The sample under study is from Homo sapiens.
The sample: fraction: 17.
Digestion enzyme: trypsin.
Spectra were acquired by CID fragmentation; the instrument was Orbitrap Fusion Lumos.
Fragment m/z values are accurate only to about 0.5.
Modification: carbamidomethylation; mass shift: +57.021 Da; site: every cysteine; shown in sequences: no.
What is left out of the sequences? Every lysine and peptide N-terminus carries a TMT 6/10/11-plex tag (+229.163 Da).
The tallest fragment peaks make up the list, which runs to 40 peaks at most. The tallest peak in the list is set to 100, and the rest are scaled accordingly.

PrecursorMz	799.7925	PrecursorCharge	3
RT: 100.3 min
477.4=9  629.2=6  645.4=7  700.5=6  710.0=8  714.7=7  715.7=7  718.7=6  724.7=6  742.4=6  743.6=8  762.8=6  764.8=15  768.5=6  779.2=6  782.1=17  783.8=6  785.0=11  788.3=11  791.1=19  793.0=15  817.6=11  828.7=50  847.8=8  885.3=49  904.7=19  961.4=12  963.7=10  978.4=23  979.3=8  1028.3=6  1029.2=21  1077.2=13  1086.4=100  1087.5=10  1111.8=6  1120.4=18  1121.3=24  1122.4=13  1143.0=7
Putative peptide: IETMQFEKDNLITK
Probability correct: 99%
Mods: only the fixed ones; Molecular formula: C99[13C]12H184N21[15N]3O31S; Precursor error: -1.5 ppm; Matched intensity: 20%; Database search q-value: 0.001; Source protein: A-kinase anchor protein 9 (AKAP9, Q99996); Residues: 678-691
Interpreted peaks:
ion	m/z
y2 +TK	477.4
y5 +NLI	817.6
y7 2+ +KD	645.4
y8 2+ +E	710.0
y12 2+	963.7
y13 2+ +E	1028.3
b9 2+	791.1
b11 2+ +NL	904.7
b9-H2O 2+	782.1
b6-H2O or b12 2+	961.4